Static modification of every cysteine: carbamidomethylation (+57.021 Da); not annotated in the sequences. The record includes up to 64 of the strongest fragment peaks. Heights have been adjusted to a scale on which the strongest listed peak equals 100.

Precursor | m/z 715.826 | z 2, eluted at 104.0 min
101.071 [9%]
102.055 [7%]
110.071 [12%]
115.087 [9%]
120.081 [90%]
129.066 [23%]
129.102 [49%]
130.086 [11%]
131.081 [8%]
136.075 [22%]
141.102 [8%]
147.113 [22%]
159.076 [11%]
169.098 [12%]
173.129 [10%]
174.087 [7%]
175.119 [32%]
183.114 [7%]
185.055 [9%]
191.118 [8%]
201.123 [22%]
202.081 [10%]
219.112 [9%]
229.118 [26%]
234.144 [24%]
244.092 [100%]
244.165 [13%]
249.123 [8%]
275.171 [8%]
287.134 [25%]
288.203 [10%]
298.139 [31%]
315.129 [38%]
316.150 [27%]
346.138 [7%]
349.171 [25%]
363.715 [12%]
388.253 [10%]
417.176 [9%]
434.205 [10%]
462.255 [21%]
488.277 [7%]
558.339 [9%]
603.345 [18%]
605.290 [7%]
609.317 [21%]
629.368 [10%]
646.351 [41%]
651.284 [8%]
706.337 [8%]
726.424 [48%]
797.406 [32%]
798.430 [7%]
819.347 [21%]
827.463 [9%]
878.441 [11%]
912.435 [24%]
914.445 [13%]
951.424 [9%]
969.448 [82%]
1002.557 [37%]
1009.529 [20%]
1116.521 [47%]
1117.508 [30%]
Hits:
1. AGDAFGDTSFLN[+0.9840]SK (0.99)
Mods: deamidation on N12; Calculated monoisotopic mass: 1429.6361 Da; Intensity explained: 58%; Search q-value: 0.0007
Peak identities: 244.09 b3, 120.08 Imm-F, 969.45 y9, 129.10 y1-H2O, 1116.52 y10, 315.13 b4, 797.41 y7, 298.14 int LN[+0.9840]S-H2O, 316.15 int LN[+0.9840]S, 229.12 int LN[+0.9840], 287.13 a4, 349.17 y3, 234.14 y2, 912.44 y8, 129.07 b2, 201.12 int LN[+0.9840]-CO, 147.11 y1, 462.26 y4, 609.32 y5, 130.09 y1-NH3, 219.11 int AF, 101.07 a2, 951.42 y9-H2O, 191.12 int AF-CO

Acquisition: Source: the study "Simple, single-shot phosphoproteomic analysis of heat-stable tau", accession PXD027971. Organisms in this study: Macaca mulatta and Rattus norvegicus. The sample: material: dorsolateral prefrontal cortex; time: 7 years of age; age group: young; extract: heat-stable fraction, total lysate (unenriched). Digestion protease: trypsin. Run on Q Exactive.